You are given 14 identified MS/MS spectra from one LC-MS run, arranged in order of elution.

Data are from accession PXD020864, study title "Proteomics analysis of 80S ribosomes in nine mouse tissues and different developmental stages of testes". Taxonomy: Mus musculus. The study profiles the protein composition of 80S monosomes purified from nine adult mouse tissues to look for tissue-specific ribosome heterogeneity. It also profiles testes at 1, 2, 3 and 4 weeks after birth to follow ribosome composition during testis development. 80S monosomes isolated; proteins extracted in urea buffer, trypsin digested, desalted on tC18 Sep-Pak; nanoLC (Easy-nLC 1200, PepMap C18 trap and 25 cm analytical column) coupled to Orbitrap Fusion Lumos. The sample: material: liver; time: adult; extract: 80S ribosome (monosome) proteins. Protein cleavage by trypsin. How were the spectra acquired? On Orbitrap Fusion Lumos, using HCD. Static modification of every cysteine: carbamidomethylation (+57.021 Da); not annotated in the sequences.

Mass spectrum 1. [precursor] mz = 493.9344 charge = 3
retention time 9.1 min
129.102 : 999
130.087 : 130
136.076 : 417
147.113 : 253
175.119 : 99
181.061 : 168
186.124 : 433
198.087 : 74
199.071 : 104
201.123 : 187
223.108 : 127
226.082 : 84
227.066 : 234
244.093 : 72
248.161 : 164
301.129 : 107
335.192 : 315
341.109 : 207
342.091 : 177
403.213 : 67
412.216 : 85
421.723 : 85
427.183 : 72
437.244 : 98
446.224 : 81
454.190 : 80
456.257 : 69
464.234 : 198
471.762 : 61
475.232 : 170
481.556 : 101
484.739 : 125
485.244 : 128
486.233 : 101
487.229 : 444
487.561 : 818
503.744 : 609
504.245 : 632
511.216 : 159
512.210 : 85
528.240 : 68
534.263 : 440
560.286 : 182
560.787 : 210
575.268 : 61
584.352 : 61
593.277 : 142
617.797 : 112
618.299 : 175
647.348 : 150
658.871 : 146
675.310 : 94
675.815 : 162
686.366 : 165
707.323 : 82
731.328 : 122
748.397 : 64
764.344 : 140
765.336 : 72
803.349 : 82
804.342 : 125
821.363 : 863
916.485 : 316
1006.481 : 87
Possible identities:
1. YSGKKPATLGSNTR, probability 90%
Assignments: 136.076 is Y immonium | 175.119 is y1 | 223.108 is a2 | 534.263 is y5 | 647.348 is y6 | 658.871 is y13^2+ | 748.397 is y7 | 916.485 is y9

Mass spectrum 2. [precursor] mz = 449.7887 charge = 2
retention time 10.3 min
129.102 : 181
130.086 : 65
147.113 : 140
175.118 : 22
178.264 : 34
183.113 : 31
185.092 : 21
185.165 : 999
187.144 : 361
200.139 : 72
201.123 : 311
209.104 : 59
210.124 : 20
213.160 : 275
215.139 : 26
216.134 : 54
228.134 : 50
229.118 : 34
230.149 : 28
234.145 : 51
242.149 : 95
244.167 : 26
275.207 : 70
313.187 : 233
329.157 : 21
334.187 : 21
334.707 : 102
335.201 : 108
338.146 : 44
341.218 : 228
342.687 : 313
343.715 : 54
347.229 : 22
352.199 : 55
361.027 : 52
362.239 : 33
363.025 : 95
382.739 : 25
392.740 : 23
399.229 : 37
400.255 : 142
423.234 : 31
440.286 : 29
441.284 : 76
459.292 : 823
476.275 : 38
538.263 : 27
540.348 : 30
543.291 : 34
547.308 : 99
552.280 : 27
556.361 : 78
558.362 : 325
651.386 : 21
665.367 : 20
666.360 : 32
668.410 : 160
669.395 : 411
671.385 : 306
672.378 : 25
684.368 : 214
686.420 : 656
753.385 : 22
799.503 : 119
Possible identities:
1. VIQVPSKK, probability 99%
Assignments: 129.102 is y1-H2O | 130.086 is y1-NH3 | 147.113 is y1 | 185.092 is internal PS | 185.165 is a2 | 200.139 is internal QV-CO | 213.160 is b2 | 216.134 is internal SK | 228.134 is internal QV | 230.149 is y4^2+ | 242.149 is internal IQ | 275.207 is y2 | 313.187 is internal PSK | 334.707 is y6-H2O^2+ | 335.201 is y6-NH3^2+ | 341.218 is b3 | 343.715 is y6^2+ | 362.239 is y3 | 400.255 is y7^2+ | 440.286 is b4 | 441.284 is y4-H2O | 459.292 is y4 | 540.348 is y5-H2O | 558.362 is y5 | 668.410 is y6-H2O | 669.395 is y6-NH3 | 686.420 is y6 | 799.503 is y7
Probably mixed in: TIHAELSK, charge 2, m/z 449.75; its peaks: 215.139 is b2 | 234.145 is y2 | 347.229 is y3 | 352.199 is b3 | 423.234 is b4 | 476.275 is y4 | 547.308 is y5 | 552.280 is b5 | 684.368 is y6

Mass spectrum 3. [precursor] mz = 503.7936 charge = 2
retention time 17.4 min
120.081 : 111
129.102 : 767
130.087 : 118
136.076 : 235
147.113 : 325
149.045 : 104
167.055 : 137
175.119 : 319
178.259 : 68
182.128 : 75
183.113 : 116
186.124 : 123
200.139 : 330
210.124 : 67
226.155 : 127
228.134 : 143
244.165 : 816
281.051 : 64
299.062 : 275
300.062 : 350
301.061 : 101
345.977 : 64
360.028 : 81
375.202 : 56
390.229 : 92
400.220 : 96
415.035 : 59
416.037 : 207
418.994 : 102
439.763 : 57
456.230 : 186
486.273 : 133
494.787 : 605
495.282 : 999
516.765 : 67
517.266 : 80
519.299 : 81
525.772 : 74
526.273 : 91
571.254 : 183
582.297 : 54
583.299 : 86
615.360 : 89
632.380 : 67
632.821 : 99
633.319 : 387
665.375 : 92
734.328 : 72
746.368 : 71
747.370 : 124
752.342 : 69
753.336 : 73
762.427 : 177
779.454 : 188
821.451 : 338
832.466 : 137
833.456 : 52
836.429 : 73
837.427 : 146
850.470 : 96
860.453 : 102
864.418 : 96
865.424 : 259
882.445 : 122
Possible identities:
1. QVFLSTRR, probability 98%
Assignments: 120.081 is F immonium | 175.119 is y1 | 200.139 is a2 | 210.124 is b2-H2O | 228.134 is b2 | 375.202 is b3 | 390.229 is y6^2+ | 439.763 is y7^2+ | 494.787 is parent-H2O^2+ | 495.282 is parent-NH3^2+ | 519.299 is y4 | 615.360 is y5-NH3 | 632.380 is y5 | 762.427 is y6-NH3 | 779.454 is y6 | 832.466 is b7

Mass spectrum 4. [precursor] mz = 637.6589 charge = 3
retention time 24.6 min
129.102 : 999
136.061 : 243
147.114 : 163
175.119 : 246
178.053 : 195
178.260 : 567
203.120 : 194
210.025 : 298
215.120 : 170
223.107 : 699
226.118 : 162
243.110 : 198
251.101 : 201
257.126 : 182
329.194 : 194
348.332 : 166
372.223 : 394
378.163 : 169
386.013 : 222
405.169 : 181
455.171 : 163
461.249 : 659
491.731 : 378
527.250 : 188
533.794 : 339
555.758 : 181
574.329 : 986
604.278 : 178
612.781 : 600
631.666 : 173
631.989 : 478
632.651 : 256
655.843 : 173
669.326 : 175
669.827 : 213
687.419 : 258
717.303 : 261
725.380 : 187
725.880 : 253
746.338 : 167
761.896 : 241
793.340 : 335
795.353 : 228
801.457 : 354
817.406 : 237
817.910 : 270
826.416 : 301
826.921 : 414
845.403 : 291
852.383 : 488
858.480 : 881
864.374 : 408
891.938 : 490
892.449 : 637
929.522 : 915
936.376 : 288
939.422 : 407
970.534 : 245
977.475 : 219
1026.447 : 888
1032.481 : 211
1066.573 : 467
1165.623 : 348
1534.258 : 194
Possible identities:
1. KMEGHYVHAGNILGTQR, probability 99%
Assignments: 175.119 is y1 | 243.110 is internal AGN | 455.171 is internal MEGH | 461.249 is y4 | 491.731 is b8^2+ | 527.250 is b9^2+ | 533.794 is y10^2+ | 555.758 is b10^2+ | 574.329 is y5 | 612.781 is b11^2+ | 631.989 is parent-NH3^3+ | 655.843 is y12-H2O^2+ | 669.326 is b12^2+ | 669.827 is b12^2+ isotope | 687.419 is y6 | 746.338 is b6 | 761.896 is y14^2+ | 801.457 is y7 | 817.406 is y15-H2O^2+ | 817.910 is y15-NH3^2+ | 826.416 is y15^2+ | 826.921 is y15^2+ isotope | 845.403 is b7 | 858.480 is y8 | 891.938 is y16^2+ | 929.522 is y9 | 1066.573 is y10

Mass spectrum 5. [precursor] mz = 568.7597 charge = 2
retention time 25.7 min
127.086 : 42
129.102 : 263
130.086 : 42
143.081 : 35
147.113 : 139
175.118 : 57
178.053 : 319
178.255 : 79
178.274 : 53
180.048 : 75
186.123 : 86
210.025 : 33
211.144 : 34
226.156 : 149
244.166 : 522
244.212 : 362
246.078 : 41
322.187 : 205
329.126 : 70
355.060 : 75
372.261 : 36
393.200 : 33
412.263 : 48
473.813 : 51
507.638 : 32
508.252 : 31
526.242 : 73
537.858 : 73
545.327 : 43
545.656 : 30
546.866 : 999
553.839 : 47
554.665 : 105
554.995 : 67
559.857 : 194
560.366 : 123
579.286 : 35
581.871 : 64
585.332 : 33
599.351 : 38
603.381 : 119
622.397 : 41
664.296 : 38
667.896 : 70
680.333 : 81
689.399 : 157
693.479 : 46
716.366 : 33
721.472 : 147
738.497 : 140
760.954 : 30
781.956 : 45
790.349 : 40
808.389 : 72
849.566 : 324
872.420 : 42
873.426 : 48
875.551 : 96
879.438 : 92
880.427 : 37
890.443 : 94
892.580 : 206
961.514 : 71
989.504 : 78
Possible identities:
1. CPAQTAADFR, probability 90%
Assignments: 175.118 is y1 | 322.187 is y2 | 329.126 is b3 | 508.252 is y4 | 579.286 is y5 | 680.333 is y6 | 808.389 is y7 | 879.438 is y8

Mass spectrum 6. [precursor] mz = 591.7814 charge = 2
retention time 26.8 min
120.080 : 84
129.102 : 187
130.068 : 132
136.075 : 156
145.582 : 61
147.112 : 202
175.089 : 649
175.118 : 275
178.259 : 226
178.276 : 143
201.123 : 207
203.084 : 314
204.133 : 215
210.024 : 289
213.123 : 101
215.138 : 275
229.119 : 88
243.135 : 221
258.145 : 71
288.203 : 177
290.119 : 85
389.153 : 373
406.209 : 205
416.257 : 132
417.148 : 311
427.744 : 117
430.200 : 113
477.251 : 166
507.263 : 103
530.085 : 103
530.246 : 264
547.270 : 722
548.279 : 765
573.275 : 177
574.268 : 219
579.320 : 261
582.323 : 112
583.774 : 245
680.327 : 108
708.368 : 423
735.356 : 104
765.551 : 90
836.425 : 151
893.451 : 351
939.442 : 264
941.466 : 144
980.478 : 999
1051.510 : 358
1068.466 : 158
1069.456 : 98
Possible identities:
1. MASGQEYQIR, probability 99%
Assignments: 136.075 is Y immonium | 175.089 is a2 | 175.118 is y1 | 203.084 is b2 | 288.203 is y2 | 290.119 is b3 | 416.257 is y3 | 579.320 is y4 | 708.368 is y5 | 836.425 is y6 | 893.451 is y7 | 980.478 is y8 | 1051.510 is y9

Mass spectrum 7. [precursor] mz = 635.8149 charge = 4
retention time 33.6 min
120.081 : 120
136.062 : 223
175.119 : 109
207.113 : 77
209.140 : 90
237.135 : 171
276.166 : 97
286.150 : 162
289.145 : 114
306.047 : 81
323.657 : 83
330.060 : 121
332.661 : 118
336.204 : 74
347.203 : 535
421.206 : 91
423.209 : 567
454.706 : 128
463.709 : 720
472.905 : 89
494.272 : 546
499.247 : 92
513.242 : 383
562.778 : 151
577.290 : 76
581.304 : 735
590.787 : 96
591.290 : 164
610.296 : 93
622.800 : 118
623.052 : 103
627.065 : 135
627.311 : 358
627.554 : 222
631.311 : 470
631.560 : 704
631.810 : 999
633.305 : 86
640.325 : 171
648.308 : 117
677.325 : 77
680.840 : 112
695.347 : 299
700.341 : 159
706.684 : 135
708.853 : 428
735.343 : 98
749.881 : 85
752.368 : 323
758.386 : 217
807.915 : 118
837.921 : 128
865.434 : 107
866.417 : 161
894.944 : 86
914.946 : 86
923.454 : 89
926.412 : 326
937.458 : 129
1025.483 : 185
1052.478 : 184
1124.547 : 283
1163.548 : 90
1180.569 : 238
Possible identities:
1. ERHPGSFDVVHVKDANGNSFATR, probability 98%
Assignments: 120.081 is F immonium | 175.119 is y1 | 209.140 is internal VH-CO | 237.135 is internal VH | 276.166 is y2 | 286.150 is b2 | 289.145 is b5^2+ | 323.657 is b6-H2O^2+ | 332.661 is b6^2+ | 336.204 is internal VVH | 347.203 is y3 | 421.206 is b11^3+ | 423.209 is b3 | 454.706 is b8-H2O^2+ | 463.709 is b8^2+ | 472.905 is y13^3+ | 494.272 is y4 | 513.242 is b9^2+ | 562.778 is b10^2+ | 577.290 is b5 | 581.304 is y5 | 590.787 is y11^2+ | 622.800 is b11-NH3^2+ | 631.311 is b11^2+ | 631.560 is parent-NH3^4+ | 631.810 is y12-NH3^2+ | 640.325 is y12^2+ | 680.840 is b12^2+ | 695.347 is y6 | 700.341 is y13-NH3^2+ | 706.684 is y20^3+ | 708.853 is y13^2+ | 735.343 is y7-NH3 | 752.368 is y7 | 758.386 is y14^2+ | 807.915 is y15^2+ | 837.921 is b15^2+ | 865.434 is y16^2+ | 866.417 is y8 | 894.944 is b16^2+ | 914.946 is b17-NH3^2+ | 923.454 is b17^2+ | 926.412 is b8 | 1025.483 is b9 | 1052.478 is y10 | 1124.547 is b10 | 1163.548 is y11-NH3 | 1180.569 is y11

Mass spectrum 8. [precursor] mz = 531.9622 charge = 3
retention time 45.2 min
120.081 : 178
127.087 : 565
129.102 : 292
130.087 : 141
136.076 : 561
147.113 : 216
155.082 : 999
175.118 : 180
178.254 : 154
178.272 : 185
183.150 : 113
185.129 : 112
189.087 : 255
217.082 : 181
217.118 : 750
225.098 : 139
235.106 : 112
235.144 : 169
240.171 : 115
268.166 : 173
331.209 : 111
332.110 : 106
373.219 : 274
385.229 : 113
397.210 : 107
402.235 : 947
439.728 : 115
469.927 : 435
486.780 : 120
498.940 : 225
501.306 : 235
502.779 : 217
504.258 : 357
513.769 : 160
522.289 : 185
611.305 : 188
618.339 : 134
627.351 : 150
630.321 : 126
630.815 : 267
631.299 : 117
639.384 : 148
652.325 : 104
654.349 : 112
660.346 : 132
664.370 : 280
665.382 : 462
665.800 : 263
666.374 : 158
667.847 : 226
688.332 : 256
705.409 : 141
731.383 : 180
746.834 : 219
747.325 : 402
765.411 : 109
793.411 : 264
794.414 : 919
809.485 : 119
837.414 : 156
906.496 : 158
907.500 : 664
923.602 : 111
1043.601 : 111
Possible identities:
1. VSHQVAYGLHELLK, probability 90%
Assignments: 129.102 is y1-H2O | 130.087 is y1-NH3 | 136.076 is Y immonium | 147.113 is y1 | 469.927 is y12^3+ | 486.780 is y8^2+ | 498.940 is y13^3+ | 611.305 is b11^2+ | 627.351 is y11-NH3^2+ | 639.384 is y5 | 667.847 is b12^2+ | 809.485 is y7
Probably mixed in: GPLEYVPSAK, charge 2, m/z 530.79; its peaks: 155.082 is b2 | 268.166 is b3 | 397.210 is b4 | 402.235 is y4 | 501.306 is y5 | 664.370 is y6 | 793.411 is y7 | 906.496 is y8

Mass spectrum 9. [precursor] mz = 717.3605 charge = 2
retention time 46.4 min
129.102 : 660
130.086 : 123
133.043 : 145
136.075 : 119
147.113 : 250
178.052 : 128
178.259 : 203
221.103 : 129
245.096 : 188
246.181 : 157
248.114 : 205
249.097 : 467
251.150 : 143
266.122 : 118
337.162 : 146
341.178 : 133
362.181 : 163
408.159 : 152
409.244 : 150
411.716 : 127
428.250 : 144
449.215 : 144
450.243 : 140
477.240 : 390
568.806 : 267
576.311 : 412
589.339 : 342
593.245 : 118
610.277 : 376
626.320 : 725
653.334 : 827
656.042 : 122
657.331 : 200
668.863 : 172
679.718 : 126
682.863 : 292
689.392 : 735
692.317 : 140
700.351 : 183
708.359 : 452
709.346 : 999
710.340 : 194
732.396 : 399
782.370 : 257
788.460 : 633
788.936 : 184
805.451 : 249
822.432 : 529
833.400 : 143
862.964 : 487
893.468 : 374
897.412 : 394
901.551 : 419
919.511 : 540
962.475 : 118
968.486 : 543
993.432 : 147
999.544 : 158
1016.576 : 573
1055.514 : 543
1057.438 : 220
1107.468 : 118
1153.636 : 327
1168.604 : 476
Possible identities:
1. QHLSPVDTAYFR, probability 90%
Assignments: 136.075 is Y immonium | 248.114 is b2-H2O | 249.097 is b2-NH3 | 266.122 is b2 | 362.181 is b3-NH3 | 449.215 is b4-NH3 | 653.334 is y11^2+ | 657.331 is y5 | 708.359 is parent-H2O^2+ | 968.486 is y8 | 1055.514 is y9 | 1168.604 is y10
Probably mixed in: QAHLCVLASNCDEPM(ox)YVK, charge 3, m/z 717.66; its peaks: 147.113 is y1 | 246.181 is y2 | 337.162 is b3 | 409.244 is y3 | 450.243 is b4 | 610.277 is b5 | 709.346 is b6 | 782.370 is y6 | 822.432 is b7 | 893.468 is b8 | 1057.438 is y8

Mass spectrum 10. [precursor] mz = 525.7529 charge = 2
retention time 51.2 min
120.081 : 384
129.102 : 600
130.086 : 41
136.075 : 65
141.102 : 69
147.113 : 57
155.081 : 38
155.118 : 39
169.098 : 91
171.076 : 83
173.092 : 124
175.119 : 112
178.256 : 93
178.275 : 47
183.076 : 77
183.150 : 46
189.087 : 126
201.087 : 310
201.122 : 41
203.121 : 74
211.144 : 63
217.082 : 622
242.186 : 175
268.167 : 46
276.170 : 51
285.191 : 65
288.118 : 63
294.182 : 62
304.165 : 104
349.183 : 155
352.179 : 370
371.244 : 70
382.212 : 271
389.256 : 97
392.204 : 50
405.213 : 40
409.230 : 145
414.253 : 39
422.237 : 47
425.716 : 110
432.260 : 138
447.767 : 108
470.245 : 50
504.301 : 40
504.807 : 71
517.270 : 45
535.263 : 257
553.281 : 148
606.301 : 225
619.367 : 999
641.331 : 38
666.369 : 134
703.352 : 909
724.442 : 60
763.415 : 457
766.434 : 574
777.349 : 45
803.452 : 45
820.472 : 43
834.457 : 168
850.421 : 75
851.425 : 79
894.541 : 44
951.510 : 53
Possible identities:
1. EAFPAWSSR, probability 99%
Assignments: 120.081 is F immonium | 173.092 is a2 | 175.119 is y1 | 183.076 is b2-H2O | 201.087 is b2 | 349.183 is y3 | 352.179 is y6^2+ | 425.716 is y7^2+ | 535.263 is y4 | 606.301 is y5 | 703.352 is y6 | 850.421 is y7 | 851.425 is y7 isotope

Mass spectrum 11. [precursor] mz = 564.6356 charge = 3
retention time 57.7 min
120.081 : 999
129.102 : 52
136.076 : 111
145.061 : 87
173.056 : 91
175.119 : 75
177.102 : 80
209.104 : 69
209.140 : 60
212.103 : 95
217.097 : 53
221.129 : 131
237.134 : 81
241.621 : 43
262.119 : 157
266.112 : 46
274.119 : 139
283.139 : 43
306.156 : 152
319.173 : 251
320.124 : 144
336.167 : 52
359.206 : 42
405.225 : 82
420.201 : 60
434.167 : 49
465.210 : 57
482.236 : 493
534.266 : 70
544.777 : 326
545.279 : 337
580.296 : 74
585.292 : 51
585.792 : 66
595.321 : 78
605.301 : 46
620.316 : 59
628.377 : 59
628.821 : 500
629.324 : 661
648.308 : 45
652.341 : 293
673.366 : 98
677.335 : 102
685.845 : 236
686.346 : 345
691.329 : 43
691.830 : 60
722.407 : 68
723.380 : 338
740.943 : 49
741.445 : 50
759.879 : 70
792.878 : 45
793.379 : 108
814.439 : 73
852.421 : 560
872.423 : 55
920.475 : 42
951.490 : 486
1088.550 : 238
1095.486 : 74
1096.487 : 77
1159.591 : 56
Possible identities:
1. TFSLDKDIVTNVSPR, probability 90%
Assignments: 120.081 is F immonium | 175.119 is y1 | 221.129 is a2 | 359.206 is y3 | 673.366 is y6 | 722.407 is y13^2+ | 920.475 is b8
Probably mixed in: DGFNPAHVEAGLYGSR, charge 3, m/z 563.94; its peaks: 173.056 is b2 | 319.173 is y3 | 320.124 is b3 | 434.167 is b4 | 482.236 is y4 | 595.321 is y5 | 652.341 is y6 | 723.380 is y7 | 852.421 is y8 | 951.490 is y9 | 1088.550 is y10 | 1095.486 is b11 | 1159.591 is y11

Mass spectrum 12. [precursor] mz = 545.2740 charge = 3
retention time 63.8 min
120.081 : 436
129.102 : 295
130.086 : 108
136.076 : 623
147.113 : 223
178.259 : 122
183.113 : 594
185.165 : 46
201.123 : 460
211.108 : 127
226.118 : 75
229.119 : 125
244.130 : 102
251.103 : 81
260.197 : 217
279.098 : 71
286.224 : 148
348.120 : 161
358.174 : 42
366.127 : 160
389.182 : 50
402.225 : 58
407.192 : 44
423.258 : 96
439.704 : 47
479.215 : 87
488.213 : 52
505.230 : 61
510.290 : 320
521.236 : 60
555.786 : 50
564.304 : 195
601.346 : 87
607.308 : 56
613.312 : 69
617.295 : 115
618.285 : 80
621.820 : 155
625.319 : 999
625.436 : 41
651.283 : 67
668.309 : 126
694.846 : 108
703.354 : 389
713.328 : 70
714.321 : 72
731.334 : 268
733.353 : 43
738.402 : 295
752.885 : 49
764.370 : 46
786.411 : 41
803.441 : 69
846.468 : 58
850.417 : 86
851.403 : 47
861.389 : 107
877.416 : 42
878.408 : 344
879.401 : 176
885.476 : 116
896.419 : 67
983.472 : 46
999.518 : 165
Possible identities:
1. EVYDKNFLDSYIK, probability 99%
Assignments: 120.081 is F immonium | 129.102 is y1-H2O | 130.086 is y1-NH3 | 136.076 is Y immonium | 147.113 is y1 | 201.123 is a2 | 211.108 is b2-H2O | 229.119 is b2 | 244.130 is internal DK | 251.103 is internal SY | 260.197 is y2 | 279.098 is internal YD | 348.120 is internal DSY-H2O | 358.174 is internal DKN | 366.127 is internal DSY | 407.192 is internal YDK | 423.258 is y3 | 439.704 is b7-H2O^2+ | 479.215 is internal LDSY | 510.290 is y4 | 521.236 is internal YDKN | 555.786 is y9-NH3^2+ | 564.304 is y9^2+ | 607.308 is y5-H2O | 613.312 is y10-NH3^2+ | 617.295 is b5-H2O | 618.285 is b5-NH3 | 621.820 is y10^2+ | 625.319 is y5 | 694.846 is y11-NH3^2+ | 703.354 is y11^2+ | 731.334 is b6-H2O | 738.402 is y6 | 752.885 is y12^2+ | 878.408 is b7-H2O | 879.401 is b7-NH3 | 885.476 is y7 | 896.419 is b7 | 999.518 is y8

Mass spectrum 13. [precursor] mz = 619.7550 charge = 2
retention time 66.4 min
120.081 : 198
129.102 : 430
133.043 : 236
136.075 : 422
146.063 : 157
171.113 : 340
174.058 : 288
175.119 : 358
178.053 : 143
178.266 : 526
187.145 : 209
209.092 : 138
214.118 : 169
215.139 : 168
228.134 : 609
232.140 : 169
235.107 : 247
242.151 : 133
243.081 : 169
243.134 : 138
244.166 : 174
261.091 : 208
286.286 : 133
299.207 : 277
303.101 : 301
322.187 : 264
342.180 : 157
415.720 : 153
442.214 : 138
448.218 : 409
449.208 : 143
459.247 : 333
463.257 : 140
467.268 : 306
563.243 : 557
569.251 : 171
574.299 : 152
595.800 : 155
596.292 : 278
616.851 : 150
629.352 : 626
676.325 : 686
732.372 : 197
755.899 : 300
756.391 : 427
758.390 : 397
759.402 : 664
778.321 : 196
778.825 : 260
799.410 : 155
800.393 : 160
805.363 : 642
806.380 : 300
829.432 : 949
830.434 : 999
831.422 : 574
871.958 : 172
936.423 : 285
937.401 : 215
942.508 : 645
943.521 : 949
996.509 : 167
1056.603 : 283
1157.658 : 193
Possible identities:
1. (ac)-MEMELDSEGR, probability 99%
Assignments: 146.063 is a1 | 174.058 is b1 | 175.119 is y1 | 232.140 is y2 | 303.101 is b2 | 448.218 is y4 | 563.243 is y5 | 676.325 is y6 | 805.363 is y7
Probably mixed in: IGGVQQDTILAEGLHFR, charge 3, m/z 618.67; its peaks: 171.113 is b2 | 228.134 is b3 | 322.187 is y2 | 459.247 is y3 | 629.352 is y5 | 758.390 is y6 | 829.432 is y7 | 942.508 is y8

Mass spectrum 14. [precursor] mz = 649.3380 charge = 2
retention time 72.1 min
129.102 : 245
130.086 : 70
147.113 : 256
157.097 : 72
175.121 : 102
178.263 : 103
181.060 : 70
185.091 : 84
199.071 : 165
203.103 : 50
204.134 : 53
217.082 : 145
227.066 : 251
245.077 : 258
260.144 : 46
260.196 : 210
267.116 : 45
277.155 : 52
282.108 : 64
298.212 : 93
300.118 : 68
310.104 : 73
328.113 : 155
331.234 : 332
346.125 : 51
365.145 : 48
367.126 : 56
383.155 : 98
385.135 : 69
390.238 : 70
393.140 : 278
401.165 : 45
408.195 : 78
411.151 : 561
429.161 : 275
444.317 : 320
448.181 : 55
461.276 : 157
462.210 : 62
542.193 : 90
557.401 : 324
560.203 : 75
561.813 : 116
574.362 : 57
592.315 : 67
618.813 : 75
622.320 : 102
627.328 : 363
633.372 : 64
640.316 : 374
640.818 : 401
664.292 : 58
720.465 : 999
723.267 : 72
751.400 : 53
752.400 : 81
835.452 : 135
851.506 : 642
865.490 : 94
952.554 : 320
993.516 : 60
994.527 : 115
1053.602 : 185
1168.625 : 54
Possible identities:
1. EDTTMYLLALK, probability 99%
Assignments: 129.102 is y1-H2O | 130.086 is y1-NH3 | 147.113 is y1 | 185.091 is internal TT-H2O | 203.103 is internal TT | 217.082 is a2 | 227.066 is b2-H2O | 245.077 is b2 | 260.196 is y2 | 277.155 is internal YL | 298.212 is internal LLA | 328.113 is b3-H2O | 331.234 is y3 | 346.125 is b3 | 390.238 is internal YLL | 408.195 is internal MYL | 429.161 is b4-H2O | 444.317 is y4 | 461.276 is internal YLLA | 557.401 is y5 | 560.203 is b5-H2O | 720.465 is y6 | 723.267 is b6-H2O | 851.506 is y7 | 952.554 is y8 | 1053.602 is y9 | 1168.625 is y10